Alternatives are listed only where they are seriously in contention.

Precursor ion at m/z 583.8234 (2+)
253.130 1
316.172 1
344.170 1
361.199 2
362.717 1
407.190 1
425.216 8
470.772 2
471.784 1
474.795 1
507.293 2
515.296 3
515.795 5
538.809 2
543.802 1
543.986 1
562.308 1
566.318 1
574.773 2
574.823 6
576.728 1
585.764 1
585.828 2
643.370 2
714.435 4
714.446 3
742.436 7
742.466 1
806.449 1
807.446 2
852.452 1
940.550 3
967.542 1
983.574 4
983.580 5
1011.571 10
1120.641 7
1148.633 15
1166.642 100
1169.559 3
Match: GFRPGKVPTAH (99%)
Theoretical neutral mass: 1165.6356 Da
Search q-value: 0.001
Protein match: Trigger factor (tig, B8GX17)
Termini: one end was not made by the enzyme
Assigned peaks: 344.170 = b3-NH3, 361.199 = b3, 362.717 = b7-H2O(2+), 425.216 = y4, 470.772 = b9(2+), 574.823 = precursor-H2O(2+), 643.370 = b6, 714.446 = a7, 742.436 = b7, 806.449 = y8, 940.550 = b9, 983.580 = a10, 1011.571 = b10, 1166.642 = precursor

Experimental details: Sample origin: Caulobacter vibrioides NA1000. Recorded for this sample: strain: NA1000; medium: PYE. Protease: trypsin. Instrument used: timsTOF Pro.